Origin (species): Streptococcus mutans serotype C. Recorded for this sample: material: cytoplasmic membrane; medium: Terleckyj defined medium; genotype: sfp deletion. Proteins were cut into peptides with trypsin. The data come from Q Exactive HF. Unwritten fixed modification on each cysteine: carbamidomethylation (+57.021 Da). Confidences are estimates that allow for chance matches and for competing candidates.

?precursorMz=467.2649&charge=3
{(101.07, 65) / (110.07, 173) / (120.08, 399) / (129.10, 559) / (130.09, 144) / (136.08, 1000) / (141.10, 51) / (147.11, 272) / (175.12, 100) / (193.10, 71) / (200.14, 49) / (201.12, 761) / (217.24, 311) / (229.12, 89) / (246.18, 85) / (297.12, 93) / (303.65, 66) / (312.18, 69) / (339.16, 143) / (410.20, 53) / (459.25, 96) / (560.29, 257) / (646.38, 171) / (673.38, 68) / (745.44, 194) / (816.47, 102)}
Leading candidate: DIQNLAVEEIKK (probable, 90%)
PTMs: none; Precursor error: +0.7 ppm; Backbone bonds with an ion: 5 of 11; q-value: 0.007; Protein: Phosphate-specific transport system accessory protein PhoU (phoU, A0AAX1K416); Precursor neutral mass: 1398.773 Da; Residues whose order the peaks leave open: D1-I2, Q3-L5, E8-K11
Identified fragments: 201.12 [a2], 129.10 [y1-H2O], 147.11 [y1], 745.44 [y6], 646.38 [y5], 130.09 [y1-NH3], 339.16 [b3-H2O], 816.47 [y7], 229.12 [b2], 101.07 [Imm-Q]